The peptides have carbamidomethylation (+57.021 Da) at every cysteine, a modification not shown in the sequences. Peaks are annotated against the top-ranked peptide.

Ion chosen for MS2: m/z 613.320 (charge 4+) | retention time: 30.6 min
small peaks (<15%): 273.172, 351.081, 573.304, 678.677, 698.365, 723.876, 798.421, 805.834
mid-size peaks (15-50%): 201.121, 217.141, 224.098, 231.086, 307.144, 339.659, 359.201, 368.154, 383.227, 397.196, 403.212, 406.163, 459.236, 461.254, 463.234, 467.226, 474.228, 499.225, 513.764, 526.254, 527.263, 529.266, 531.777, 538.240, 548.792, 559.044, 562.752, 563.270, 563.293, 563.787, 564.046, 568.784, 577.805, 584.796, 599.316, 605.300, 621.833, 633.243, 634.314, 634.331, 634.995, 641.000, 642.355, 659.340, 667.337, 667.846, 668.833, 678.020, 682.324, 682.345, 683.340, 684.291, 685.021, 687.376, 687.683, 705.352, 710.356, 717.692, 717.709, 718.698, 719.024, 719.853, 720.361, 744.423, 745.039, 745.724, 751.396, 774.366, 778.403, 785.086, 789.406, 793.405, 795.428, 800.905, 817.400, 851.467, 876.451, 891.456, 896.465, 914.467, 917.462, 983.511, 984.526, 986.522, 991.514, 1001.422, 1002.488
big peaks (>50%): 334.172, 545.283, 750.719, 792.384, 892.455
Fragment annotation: 201.12 [b2], 334.17 [b6(2+)], 359.20 [y3], 368.15 [internal-TEH], 383.23 [b4-H2O], 527.26 [y4-H2O], 545.28 [y4], 548.79 [y9(2+)], 563.29 [y19(4+)], 599.32 [y10(2+)], 641.00 [y16(3+)], 659.34 [y11-NH3(2+)], 667.34 [b6], 667.85 [y11(2+)], 668.83 [b12-H2O(2+)], 682.35 [y5], 717.69 [y18(3+)], 720.36 [b7-H2O], 750.72 [y19(3+)], 778.40 [y6-NH3], 795.43 [y6], 851.47 [b8], 876.45 [b16-NH3(2+)], 892.46 [y15(2+)], 896.47 [y7], 983.51 [y8]
Best match: TVVTEHALHQHTISTLHWSPR [99%]
PTMs: none
Theoretical neutral mass: 2449.2615 Da
Share of listed intensity explained: 36%
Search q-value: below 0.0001
Protein match: Gem-associated protein 5 (GEMIN5, Q8TEQ6)
Protein positions: 100-120
Protein's organism: Homo sapiens
Precursor neutral mass: 2449.251 Da
Residues the ladder does not order: T1-V2, T4-E5, A7-L8, H9-Q10, S19-R21
Probably co-isolated: SFVVSAASATER [z=2] - 563.27 [y5], 634.31 [y6], 705.35 [y7], 792.38 [y8]

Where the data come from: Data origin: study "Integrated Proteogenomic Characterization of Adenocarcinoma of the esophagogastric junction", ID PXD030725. This sample is of Homo sapiens origin. Protease used: trypsin. Data were collected on autoflex.